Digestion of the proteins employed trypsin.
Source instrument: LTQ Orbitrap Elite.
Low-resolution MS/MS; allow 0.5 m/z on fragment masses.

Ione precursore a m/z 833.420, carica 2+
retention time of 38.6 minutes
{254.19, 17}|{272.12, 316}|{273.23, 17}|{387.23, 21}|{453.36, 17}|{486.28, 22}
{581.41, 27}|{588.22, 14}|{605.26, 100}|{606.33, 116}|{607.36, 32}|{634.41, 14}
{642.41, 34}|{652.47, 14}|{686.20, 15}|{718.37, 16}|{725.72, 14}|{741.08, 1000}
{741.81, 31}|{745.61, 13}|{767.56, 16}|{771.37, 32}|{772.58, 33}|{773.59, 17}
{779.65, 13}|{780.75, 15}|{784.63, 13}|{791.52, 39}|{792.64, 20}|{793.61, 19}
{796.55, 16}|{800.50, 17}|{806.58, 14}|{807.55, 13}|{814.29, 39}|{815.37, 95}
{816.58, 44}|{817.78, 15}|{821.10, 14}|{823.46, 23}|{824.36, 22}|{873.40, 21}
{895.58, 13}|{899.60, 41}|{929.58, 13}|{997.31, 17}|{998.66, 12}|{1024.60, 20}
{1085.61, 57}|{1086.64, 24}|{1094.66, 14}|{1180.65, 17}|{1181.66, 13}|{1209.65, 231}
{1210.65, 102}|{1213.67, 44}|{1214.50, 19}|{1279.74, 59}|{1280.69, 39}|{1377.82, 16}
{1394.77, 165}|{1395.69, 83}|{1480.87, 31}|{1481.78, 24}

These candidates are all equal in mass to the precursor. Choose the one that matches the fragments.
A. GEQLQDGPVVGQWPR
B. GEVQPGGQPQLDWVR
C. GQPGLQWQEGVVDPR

(C)

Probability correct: 99%
Fragment annotation: 272.12 [y_2], 387.23 [y_3], 486.28 [y_4], 581.41 [b_6], 642.41 [y_6], 741.08 [y_13(2+)], 771.37 [y_7], 899.60 [y_8], 1024.60 [b_9], 1085.61 [y_9], 1086.64 [y_9 M+1], 1180.65 [b_11], 1181.66 [b_11 M+1], 1213.67 [y_10], 1214.50 [y_10 M+1], 1279.74 [b_12], 1280.69 [b_12 M+1], 1394.77 [b_13], 1395.69 [b_13 M+1], 1480.87 [y_13], 1481.78 [y_13 M+1]